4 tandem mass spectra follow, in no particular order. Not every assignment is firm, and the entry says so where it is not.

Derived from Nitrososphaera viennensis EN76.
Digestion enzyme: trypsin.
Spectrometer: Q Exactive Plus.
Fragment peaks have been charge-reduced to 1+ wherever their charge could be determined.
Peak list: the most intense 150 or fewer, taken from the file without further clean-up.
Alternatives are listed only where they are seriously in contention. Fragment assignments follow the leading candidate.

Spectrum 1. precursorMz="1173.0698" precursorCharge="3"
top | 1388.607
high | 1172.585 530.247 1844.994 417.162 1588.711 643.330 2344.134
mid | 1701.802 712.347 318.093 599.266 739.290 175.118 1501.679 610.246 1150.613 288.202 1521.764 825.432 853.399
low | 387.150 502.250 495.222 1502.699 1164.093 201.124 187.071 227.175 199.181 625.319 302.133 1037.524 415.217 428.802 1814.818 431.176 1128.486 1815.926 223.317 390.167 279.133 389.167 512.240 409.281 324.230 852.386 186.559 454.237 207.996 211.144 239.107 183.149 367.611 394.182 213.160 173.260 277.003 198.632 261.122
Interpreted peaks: no assignments
Call: not identified

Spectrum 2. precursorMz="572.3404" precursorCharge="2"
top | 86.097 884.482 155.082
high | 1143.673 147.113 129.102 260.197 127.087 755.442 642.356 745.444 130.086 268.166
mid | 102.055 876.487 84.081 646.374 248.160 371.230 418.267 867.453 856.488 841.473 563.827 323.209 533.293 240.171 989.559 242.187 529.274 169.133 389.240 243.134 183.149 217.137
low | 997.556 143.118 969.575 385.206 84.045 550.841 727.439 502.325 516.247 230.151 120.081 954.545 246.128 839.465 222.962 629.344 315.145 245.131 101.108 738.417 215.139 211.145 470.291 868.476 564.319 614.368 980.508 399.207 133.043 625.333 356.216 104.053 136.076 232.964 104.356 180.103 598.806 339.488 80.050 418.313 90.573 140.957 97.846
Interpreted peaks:
- 147.113: y1 +K
- 260.197: y2 +I
- 389.240: y3 +E
- 502.325: y4 +L
- 642.356: b5
- 755.442: b6 +L
- 884.482: b7 +E
- 129.102: y1-H2O
- 130.086: y1-NH3
- 242.187: y2-H2O
- 371.230: y3-H2O
- 625.333: b5-NH3
- 738.417: b6-NH3
- 867.453: b7-NH3
- 101.108: a1
- 230.151: a2
- 856.488: a7
- 563.827: precursor-NH3++
- 1143.673: precursor
- 215.139: int(EL-CO)
- 243.134: int(EL)
- 356.216: int(LEI)
- 84.045: imm E-H2O
- 84.081: imm K-NH3
- 86.097: imm L/I
- 102.055: imm E
Call: KERVELEIK
Chance of being right: 40%
Not ruled out: none

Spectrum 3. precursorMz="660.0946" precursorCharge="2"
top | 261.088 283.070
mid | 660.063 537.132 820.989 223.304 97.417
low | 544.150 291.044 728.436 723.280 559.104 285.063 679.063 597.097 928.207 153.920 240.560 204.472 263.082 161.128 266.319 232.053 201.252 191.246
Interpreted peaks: no assignments
Call: no reliable match

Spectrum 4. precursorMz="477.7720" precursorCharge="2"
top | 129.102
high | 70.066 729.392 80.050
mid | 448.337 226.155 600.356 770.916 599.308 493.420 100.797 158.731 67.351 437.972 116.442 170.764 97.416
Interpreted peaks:
- 129.102: y1-H2O
- 70.066: imm P
Call: KANPTPQAK
Chance of being right: 55%
Not ruled out: none